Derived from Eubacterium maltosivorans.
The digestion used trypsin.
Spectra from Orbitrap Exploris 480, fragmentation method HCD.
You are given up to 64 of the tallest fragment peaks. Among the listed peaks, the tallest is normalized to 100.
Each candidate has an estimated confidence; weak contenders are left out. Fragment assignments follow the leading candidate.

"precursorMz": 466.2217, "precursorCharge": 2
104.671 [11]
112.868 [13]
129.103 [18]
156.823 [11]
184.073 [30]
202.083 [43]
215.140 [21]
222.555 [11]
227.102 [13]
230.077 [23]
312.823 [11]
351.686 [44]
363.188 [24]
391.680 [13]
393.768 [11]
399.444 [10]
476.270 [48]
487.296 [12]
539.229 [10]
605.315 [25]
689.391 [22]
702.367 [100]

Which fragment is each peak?
363.188 y3 | 476.270 y4 | 605.315 y5 | 702.367 y6 | 351.686 y6^2 | 230.077 b2 | 129.103 y1-H2O | 202.083 a2 | 227.102 int(PE)

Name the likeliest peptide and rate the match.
{"NDPELSEK": 0.99}

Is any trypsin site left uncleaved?
Count: 0.

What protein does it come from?
S-ribosylhomocysteine lyase (CPZ25_007310, A0A4P9C6U7), residues 65 to 72.